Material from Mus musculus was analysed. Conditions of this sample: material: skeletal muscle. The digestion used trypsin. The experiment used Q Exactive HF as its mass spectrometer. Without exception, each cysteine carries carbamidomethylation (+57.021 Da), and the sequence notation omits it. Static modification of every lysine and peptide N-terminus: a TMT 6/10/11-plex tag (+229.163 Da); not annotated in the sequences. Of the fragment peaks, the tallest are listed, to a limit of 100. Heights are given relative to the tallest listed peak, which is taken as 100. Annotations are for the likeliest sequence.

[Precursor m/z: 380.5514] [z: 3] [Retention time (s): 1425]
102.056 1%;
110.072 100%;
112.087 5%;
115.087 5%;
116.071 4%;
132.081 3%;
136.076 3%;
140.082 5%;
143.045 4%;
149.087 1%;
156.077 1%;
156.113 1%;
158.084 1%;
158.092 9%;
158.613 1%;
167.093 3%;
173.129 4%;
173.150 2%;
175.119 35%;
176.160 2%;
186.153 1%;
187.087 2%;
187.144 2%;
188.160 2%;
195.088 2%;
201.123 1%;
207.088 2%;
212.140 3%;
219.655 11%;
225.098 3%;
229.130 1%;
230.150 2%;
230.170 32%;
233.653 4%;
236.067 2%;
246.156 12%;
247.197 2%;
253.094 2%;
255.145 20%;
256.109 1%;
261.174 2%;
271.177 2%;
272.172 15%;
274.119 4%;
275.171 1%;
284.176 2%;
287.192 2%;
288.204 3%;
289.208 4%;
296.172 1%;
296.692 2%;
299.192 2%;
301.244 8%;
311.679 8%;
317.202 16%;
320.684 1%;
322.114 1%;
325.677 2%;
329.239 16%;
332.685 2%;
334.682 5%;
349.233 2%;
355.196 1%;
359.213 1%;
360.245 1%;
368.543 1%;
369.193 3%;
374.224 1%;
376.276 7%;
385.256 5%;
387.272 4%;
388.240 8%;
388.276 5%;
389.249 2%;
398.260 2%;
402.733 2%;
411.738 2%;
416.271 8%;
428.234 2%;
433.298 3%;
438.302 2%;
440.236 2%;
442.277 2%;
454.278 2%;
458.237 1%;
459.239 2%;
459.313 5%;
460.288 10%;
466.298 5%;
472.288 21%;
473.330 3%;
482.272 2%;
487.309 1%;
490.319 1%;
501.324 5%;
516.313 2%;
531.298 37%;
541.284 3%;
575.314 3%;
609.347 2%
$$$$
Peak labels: imm H at 110.072, imm R-NH3 at 112.087, y1-NH3 at 158.092, internal-SI-CO at 173.129, y1 at 175.119, internal-SI at 201.123, internal-HS-H2O at 207.088, internal-HS at 225.098, cleaved tag at 230.170, internal-DH at 253.094, y2-NH3 at 255.145, y2 at 272.172, a1 at 289.208, y5-H2O 2+ at 296.172, b1 at 317.202, b4-H2O 2+ at 325.677, b4 2+ at 334.682, b5-H2O 2+ at 369.193, y3 at 385.256, a2 at 388.276, b2-H2O at 398.260, b2 at 416.271, y4-H2O at 454.278, y4 at 472.288, b3 at 531.298, y5 at 609.347
Candidates, best first:
1. SVDHSIPR (firm, 99%)
PTMs: only the fixed ones
Calculated monoisotopic mass: 1138.6298 Da
Mass error: +2.3 ppm
Intensity explained: 60%
Cleavages seen: 7 of 7
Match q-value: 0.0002
Organism: Mus musculus
Observed mass: 1138.632 Da